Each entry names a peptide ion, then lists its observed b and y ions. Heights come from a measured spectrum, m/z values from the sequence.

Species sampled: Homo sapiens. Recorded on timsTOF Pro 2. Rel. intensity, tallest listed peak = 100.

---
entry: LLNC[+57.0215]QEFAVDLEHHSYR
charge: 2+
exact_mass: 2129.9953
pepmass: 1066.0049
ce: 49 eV
ions:
  425.214: 47  # y3
  501.249: 28  # b4
  562.273: 18  # y4
  629.308: 100  # b5
  699.332: 65  # y5
  905.419: 58  # b7
  941.459: 45  # y7
  1056.486: 48  # y8
  1226.591: 16  # y10
  1373.660: 28  # y11
  1502.702: 37  # y12
  1630.761: 7  # y13

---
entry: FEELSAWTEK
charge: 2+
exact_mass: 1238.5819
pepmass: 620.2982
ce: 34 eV
ions:
  277.118: 81  # b2
  377.203: 57  # y3
  406.161: 47  # b3
  519.245: 48  # b4
  563.282: 48  # y4
  634.320: 100  # y5
  721.352: 81  # y6
  834.436: 37  # y7
  963.478: 58  # y8
  1092.521: 26  # y9

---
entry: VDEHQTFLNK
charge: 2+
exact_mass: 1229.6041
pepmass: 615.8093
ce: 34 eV
ions:
  261.156: 29  # y2
  374.240: 50  # y3
  481.204: 47  # b4
  521.308: 28  # y4
  609.263: 92  # b5
  622.356: 49  # y5
  710.310: 89  # b6
  750.414: 100  # y6
  857.379: 70  # b7
  887.473: 82  # y7
  970.463: 36  # b8
  1016.516: 28  # y8
  1084.506: 42  # b9
  1131.543: 22  # y9

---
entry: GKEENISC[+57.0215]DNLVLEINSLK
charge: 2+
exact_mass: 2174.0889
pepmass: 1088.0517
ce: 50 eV
ions:
  461.272: 79  # y4
  558.252: 61  # b5
  574.356: 100  # y5
  671.336: 49  # b6
  703.398: 69  # y6
  816.483: 66  # y7
  918.399: 23  # b8
  1033.426: 72  # b9
  1504.768: 44  # y13

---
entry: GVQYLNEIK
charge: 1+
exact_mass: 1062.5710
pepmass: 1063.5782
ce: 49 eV
ions:
  285.156: 51  # b3
  389.239: 28  # y3
  448.219: 55  # b4
  503.282: 73  # y4
  561.303: 100  # b5
  616.366: 48  # y5
  779.430: 57  # y6
  804.389: 44  # b7
  907.488: 37  # y7
  917.473: 32  # b8

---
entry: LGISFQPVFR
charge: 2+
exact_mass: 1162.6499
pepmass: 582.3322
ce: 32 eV
ions:
  518.297: 47  # b5
  518.309: 87  # y4
  646.356: 32  # b6
  646.367: 64  # y5
  793.436: 36  # y6
  880.468: 100  # y7
  993.552: 46  # y8
  1050.573: 56  # y9

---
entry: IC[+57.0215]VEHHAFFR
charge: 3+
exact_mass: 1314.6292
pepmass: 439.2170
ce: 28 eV
ions:
  274.122: 17  # b2
  407.709: 19  # y6++
  469.256: 28  # y3
  472.230: 48  # y7++
  521.765: 44  # y8++
  540.293: 55  # y4
  601.780: 46  # y9++
  677.352: 100  # y5
  814.411: 61  # y6
  943.453: 43  # y7
  1042.522: 21  # y8

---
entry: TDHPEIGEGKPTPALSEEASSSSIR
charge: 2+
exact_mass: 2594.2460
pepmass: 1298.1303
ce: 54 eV
ions:
  354.141: 100  # b3
  580.236: 45  # b5
  879.384: 81  # b8
  1262.601: 73  # b12
  1531.760: 23  # y15

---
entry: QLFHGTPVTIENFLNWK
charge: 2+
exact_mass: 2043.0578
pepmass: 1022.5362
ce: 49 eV
ions:
  242.150: 22  # b2
  389.218: 74  # b3
  447.235: 80  # y3
  526.277: 99  # b4
  560.319: 45  # y4
  583.299: 90  # b5
  684.346: 60  # b6
  707.388: 44  # y5
  781.399: 31  # b7
  880.468: 58  # b8
  950.473: 75  # y7
  981.515: 100  # b9
  1094.599: 44  # b10
  1164.605: 92  # y9
  1223.642: 58  # b11
  1360.726: 23  # y11
  1461.774: 66  # y12
  1518.795: 20  # y13

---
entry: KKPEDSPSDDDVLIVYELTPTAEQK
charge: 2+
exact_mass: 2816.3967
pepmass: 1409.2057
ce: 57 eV
ions:
  598.320: 66  # b5
  673.352: 100  # y6
  774.399: 64  # y7
  887.483: 48  # y8
  1179.589: 53  # y10
  1391.742: 24  # y12

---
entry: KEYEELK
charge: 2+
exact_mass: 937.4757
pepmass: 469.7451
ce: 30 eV
ions:
  260.197: 35  # y2
  389.239: 34  # y3
  421.208: 72  # b3
  518.282: 31  # y4
  550.251: 33  # b4
  679.293: 39  # b5
  792.377: 44  # b6
  810.388: 100  # y6

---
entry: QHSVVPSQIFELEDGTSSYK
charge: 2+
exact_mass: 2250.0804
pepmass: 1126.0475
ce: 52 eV
ions:
  452.225: 55  # b4
  551.294: 100  # b5
  642.309: 21  # y6
  735.378: 66  # b7
  757.336: 70  # y7
  863.437: 60  # b8
  886.379: 99  # y8
  999.463: 88  # y9

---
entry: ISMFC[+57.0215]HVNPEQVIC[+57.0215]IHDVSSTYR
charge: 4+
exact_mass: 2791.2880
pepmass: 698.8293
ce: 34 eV
ions:
  338.182: 61  # y2
  495.220: 61  # b8++
  526.262: 23  # y4
  539.270: 50  # y9++
  613.294: 26  # y5
  619.285: 30  # y10++
  672.297: 29  # b11++
  675.827: 100  # y11++
  712.362: 66  # y6
  725.361: 48  # y12++
  789.391: 75  # y13++
  827.389: 21  # y7
  902.438: 46  # y15++
  959.460: 64  # y16++
  964.448: 53  # y8
  989.433: 31  # b8
  1008.994: 37  # y17++
  1077.523: 41  # y18++
  1077.532: 32  # y9
  1090.508: 37  # b18++
  1215.529: 26  # b10
  1237.563: 32  # y10
  1350.647: 36  # y11

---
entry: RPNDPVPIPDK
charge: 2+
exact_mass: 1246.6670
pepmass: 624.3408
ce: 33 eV
ions:
  359.193: 61  # y3
  472.277: 74  # y4
  483.231: 100  # b4
  569.329: 65  # y5
  679.352: 48  # b6
  765.451: 31  # y7
  889.489: 42  # b8
  1101.569: 43  # b10